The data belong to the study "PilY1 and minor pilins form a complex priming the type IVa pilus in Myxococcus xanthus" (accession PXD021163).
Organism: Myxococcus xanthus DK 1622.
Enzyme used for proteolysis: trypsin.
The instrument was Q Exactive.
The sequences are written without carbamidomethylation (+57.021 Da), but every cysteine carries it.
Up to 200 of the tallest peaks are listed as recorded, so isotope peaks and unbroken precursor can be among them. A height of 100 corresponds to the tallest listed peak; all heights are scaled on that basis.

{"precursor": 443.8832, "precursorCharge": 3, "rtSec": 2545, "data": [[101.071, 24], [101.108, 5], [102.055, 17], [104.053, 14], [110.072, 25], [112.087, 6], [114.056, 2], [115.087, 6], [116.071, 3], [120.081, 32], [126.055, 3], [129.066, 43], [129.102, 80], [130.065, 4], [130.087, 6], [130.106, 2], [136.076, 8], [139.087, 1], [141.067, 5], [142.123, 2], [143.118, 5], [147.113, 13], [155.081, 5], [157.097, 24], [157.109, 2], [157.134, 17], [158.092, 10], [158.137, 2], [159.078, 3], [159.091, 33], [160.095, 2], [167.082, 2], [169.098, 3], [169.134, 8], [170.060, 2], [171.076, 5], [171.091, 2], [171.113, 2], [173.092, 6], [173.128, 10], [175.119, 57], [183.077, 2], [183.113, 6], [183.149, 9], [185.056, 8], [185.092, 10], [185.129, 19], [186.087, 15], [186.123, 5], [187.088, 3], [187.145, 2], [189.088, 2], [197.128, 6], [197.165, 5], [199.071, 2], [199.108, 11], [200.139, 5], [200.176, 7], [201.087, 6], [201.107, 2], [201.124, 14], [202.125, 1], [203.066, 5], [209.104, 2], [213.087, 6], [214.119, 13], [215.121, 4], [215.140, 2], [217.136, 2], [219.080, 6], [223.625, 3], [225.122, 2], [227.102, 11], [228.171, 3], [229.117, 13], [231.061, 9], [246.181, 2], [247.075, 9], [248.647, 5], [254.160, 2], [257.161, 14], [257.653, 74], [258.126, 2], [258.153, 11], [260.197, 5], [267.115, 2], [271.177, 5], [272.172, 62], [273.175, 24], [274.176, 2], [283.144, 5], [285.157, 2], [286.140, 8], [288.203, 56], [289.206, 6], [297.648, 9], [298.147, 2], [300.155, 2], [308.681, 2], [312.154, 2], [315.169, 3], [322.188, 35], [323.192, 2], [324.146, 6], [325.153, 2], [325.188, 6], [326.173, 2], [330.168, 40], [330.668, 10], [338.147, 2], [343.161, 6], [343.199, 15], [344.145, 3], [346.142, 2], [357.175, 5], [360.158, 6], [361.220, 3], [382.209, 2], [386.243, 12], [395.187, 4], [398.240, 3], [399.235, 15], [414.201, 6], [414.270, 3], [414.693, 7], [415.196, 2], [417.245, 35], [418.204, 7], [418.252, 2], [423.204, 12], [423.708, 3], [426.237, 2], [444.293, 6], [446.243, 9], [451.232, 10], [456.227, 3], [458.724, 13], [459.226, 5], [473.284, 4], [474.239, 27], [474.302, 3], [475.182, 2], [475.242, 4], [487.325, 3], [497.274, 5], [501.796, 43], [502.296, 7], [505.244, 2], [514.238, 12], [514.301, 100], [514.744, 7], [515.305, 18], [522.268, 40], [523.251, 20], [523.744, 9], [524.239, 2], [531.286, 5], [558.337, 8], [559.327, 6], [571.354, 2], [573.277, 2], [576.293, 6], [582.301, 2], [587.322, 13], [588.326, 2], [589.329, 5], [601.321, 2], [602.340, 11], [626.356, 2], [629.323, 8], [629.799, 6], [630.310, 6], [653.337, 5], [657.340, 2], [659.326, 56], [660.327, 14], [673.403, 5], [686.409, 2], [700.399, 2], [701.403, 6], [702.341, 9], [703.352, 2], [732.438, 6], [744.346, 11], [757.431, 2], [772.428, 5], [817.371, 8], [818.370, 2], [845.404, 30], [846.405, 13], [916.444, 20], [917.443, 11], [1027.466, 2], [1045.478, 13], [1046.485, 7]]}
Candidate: AGGVEAWHAEFR
Est. probability: 99%
Close rivals: none in contention
Mods: none | Elemental formula: C60H84N18O17 | Monoisotopic mass: 1328.6262 Da | Mass error: +1.2 ppm | Bond coverage: 11 of 11 | Protein: Esterase (MXAN_4392, Q1D458) | Residues whose order the peaks leave open: none
Interpreted peaks: 175.119 y_1, 659.326 y_5, 129.066 b_2, 330.168 y_5^2+, 522.268 y_4, 322.188 y_2, 159.091 W immonium, 120.081 F immonium, 845.404 y_6, 110.072 H immonium, 101.071 a_2, 523.251 y_8^2+, 916.444 y_7, 102.055 E immonium, 186.087 b_3, 257.161 a_4, 660.327 y_5 13C, 214.119 internal-GGV, 1045.478 y_8, 846.405 y_6 13C, 458.724 y_7^2+, 514.238 y_8-H2O^2+, 423.204 y_6^2+, 917.443 y_7 13C, 158.092 a_3, 451.232 y_3, 330.668 y_5^2+ 13C, 286.140 internal-GVE, 414.693 y_6-NH3^2+, 514.744 y_8-H2O^2+ 13C, 1046.485 y_8 13C, 343.161 internal-GGVE, 414.201 b_5, 629.799 y_11^2+, 112.087 R-NH3 immonium, 459.226 y_7^2+ 13C, 357.175 internal-GVEA, 215.121 internal-GGV 13C, 423.708 y_6^2+ 13C, 157.109 y_1-H2O, 505.244 y_4-NH3, 1027.466 y_8-H2O, 300.155 internal-VEA, 415.196 y_6-NH3^2+ 13C, 323.192 y_2 13C, 338.147 internal-HAE, 285.157 b_4, 160.095 W immonium 13C